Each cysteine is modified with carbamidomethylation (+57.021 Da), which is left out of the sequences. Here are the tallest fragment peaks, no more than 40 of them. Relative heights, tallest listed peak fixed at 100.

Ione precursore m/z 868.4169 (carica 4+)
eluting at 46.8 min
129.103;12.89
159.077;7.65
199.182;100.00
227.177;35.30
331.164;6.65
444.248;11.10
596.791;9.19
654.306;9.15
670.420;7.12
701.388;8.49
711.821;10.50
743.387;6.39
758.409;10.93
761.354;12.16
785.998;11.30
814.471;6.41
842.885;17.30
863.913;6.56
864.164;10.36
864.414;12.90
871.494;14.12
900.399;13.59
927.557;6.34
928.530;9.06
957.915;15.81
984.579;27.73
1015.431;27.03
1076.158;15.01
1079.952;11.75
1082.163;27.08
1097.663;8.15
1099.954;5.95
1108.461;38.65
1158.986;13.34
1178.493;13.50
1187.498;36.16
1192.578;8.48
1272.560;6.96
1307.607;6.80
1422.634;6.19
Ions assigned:
- y6, 743.387
- y10, 1192.578
- y10++, 596.791
- y11, 1307.607
- y11++, 654.306
- y12, 1422.634
- y12++, 711.821
- y13++, 761.354
- y14++, 842.885
- y15++, 900.399
- y16++, 957.915
- y17++, 1015.431
- y18++, 1079.952
- y19++, 1108.461
- y20++, 1158.986
- y21++, 1187.498
- y23++, 1272.560
- y30+++, 1082.163
- b2, 227.177
- b6, 670.420
- b8, 814.471
- b9, 927.557
- b10, 984.579
- b11, 1097.663
- y1-H2O, 129.103
- y19-NH3++, 1099.954
- y21-H2O++, 1178.493
- a2, 199.182
- precursor-H2O++++, 863.913
- precursor-NH3++++, 864.164
- int. GT, 159.077
- int. SDK, 331.164
- int. ISDK, 444.248
- precursor-NH3++++ isotope, 864.414
Potential peptides:
1. LISDKIGSLGLGTGEDDDYVDDFNSTSHRSEK - confident, 99%
PTMs: none; Formula: C146H228N40O58; Theoretical neutral mass: 3469.6121 Da; Share of listed intensity explained: 89%; Neutral mass: 3469.638 Da; Residues the ladder does not order: S3-I6, G7-S8, F23-T26, S27-K32

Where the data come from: The sample material stems from Homo sapiens. The peptides result from digestion with trypsin. Fragment ions were generated by HCD.